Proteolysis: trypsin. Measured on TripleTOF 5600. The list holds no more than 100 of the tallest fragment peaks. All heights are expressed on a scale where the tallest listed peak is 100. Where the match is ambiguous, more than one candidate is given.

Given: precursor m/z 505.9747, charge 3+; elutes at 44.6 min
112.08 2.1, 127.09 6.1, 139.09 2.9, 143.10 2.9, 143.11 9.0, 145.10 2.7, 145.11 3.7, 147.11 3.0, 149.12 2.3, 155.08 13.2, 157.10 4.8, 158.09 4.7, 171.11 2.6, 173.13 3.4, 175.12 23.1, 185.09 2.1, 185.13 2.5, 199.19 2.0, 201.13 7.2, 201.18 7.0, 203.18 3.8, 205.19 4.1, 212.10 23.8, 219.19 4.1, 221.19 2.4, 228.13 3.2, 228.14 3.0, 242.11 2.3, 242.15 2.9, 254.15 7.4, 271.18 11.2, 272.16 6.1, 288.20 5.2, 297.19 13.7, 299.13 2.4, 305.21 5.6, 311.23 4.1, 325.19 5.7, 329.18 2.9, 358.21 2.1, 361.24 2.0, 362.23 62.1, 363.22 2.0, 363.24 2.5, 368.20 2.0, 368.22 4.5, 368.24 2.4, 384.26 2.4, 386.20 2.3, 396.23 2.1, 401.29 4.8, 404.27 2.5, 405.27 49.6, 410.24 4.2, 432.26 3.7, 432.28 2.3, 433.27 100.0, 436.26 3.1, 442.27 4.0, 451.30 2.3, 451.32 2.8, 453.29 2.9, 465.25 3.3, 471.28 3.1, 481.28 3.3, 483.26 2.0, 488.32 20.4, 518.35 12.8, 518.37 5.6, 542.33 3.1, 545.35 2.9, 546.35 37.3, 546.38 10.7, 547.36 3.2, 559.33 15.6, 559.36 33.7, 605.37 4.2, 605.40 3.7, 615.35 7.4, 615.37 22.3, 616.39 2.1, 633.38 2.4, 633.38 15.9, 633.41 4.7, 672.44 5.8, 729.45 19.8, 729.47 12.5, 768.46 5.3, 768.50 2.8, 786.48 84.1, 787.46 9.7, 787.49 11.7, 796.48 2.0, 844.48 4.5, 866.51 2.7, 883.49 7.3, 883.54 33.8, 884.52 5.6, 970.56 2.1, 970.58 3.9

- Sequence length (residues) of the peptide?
  The peptide has 13 residues.

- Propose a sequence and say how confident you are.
  [iTRAQ8plex]-GALSPGGLASLLR, probability 99%

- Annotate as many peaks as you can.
  175.12 -> y1 +R | 288.20 -> y2 +L | 401.29 -> y3 +L | 488.32 -> y4 +S | 559.36 -> y5 +A | 672.44 -> y6 +L | 729.47 -> y7 +G | 786.48 -> y8 +G | 883.54 -> y9 +P | 442.27 -> y9++ | 970.56 -> y10 +S | 542.33 -> y11++ +L | 362.23 -> b1 +[iTRAQ8plex]-G | 433.27 -> b2 +A | 546.35 -> b3 +L | 633.38 -> b4 +S | 787.46 -> b6 +PG | 844.48 -> b7 +G | 158.09 -> y1-NH3 | 271.18 -> y2-NH3 | 384.26 -> y3-NH3 | 471.28 -> y4-NH3 | 768.46 -> y8-H2O | 866.51 -> y9-NH3 | 615.37 -> b4-H2O | 405.27 -> a2 | 518.35 -> a3 | 127.09 -> internal-PG-CO | 155.08 -> internal-PG | 173.13 -> internal-LS-CO | 185.13 -> internal-AL | 201.13 -> internal-LS | 212.10 -> internal-PGG | 242.11 -> internal-SPG | 242.15 -> internal-GLA | 254.15 -> internal-ALS-H2O | 272.16 -> internal-ALS | 325.19 -> internal-PGGL | 483.26 -> internal-PGGLAS | 305.21 -> whole tag

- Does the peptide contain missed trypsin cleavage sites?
  It has none.